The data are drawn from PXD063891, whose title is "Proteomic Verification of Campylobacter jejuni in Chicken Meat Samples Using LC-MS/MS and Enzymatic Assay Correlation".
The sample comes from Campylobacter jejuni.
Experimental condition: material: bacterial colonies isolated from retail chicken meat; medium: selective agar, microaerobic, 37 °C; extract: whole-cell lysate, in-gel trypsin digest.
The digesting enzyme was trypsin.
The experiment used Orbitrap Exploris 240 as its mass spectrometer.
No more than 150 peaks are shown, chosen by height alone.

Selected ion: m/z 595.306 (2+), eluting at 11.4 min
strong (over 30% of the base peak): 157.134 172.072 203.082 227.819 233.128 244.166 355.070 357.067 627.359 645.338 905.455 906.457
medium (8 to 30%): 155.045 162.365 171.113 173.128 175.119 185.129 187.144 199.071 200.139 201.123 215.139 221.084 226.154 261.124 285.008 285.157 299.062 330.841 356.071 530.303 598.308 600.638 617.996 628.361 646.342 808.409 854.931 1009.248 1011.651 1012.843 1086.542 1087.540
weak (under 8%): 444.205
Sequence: GNLPYPLEMR
Confidence: 99%
Modified residues: none
Theoretical neutral mass: 1188.5961 Da
Cleavages seen: 5 of 9
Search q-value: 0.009
Order not fixed by the main ion series: G1-N2, P6-M9
Annotation: 175.12 (y1), 645.34 (y5), 808.41 (y6), 905.46 (y7), 172.07 (b2), 285.16 (b3), 155.05 (b2-NH3), 646.34 (y5 M+1), 906.46 (y7 M+1)